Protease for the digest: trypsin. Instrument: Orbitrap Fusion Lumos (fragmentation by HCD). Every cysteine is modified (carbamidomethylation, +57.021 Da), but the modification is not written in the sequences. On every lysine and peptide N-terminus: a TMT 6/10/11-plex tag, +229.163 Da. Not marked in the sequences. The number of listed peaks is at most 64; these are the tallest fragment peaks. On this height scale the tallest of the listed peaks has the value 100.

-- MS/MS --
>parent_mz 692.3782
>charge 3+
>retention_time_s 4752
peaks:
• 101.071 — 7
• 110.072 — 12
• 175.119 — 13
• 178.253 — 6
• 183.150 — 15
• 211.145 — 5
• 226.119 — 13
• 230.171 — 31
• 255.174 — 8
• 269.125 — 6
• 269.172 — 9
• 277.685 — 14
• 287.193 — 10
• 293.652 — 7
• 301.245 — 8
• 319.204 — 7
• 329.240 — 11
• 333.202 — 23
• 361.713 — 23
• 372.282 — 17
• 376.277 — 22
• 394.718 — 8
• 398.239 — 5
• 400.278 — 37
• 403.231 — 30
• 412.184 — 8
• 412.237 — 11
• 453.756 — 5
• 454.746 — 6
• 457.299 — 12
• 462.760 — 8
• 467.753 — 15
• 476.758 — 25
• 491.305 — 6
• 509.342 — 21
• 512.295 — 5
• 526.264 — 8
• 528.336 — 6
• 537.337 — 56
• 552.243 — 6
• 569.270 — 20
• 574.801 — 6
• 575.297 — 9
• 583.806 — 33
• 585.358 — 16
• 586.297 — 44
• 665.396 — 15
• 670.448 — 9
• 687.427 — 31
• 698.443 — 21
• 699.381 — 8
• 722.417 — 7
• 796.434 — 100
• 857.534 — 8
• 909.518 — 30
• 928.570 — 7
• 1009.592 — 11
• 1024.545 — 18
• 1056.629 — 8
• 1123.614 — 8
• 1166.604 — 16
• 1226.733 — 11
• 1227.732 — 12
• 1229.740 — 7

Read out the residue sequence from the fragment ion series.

Precursor m/z 692.3782, charge 3+, neutral mass 2074.113 Da.

y series, C-terminal end first, starting from the mass of water plus a proton (19.018):
y1 175.119: +156.101 = R
y(n) 586.297: +411.178 = an open gap
y(n) 699.381: +113.084 = L/I
y(n) 796.434: +97.053 = P
y(n) 909.518: +113.084 = L/I
y(n) 1024.545: +115.027 = D
y(n) 1123.614: +99.069 = V
Last y -> MH+ (whole peptide): 951.51 = an open gap

We read the b series from the N-terminus, starting from a proton (1.007):
b1 287.193: +286.186 = G with the terminal +229.16
b2 400.278: +113.085 = L/I
b3 537.337: +137.059 = H
b4 665.396: +128.059 = Q
b5 722.417: +57.021 = G
b(n) 1166.604: +444.187 = an open gap

Across the two ladders, b 722.417 to the complement of y 1123.614: 230.10 = maybe E + T, or M + V; order not shown

Combined: GLHQG[230.10]VDLPL[411.178]R. These steps give only the mass of each gap. L = Leu or Ile.

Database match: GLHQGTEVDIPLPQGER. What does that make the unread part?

Gap 230.10 -> TE (230.090)
Gap 411.178 -> PQGE (411.175)
Its calculated mass is 2074.101 Da, and the precursor gives 2074.113.

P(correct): 99%
Fragment assignments:
101.071 immonium Q
110.072 immonium H
175.119 y1
183.150 int IP-CO
211.145 int IP
226.119 int PQ
230.171 intact tag
269.172 b3^2+
287.193 b1
293.652 y5^2+
333.202 b4^2+
361.713 b5^2+
372.282 a2
400.278 b2
403.231 b6-H2O^2+
412.184 int PQGE
412.237 b6^2+
467.753 b7-H2O^2+
476.758 b7^2+
509.342 a3
537.337 b3
569.270 y5-NH3
574.801 b9-H2O^2+
575.297 b9-NH3^2+
583.806 b9^2+
586.297 y5
665.396 b4
699.381 y6
722.417 b5
796.434 y7
909.518 y8
1024.545 y9
1123.614 y10
1166.604 b9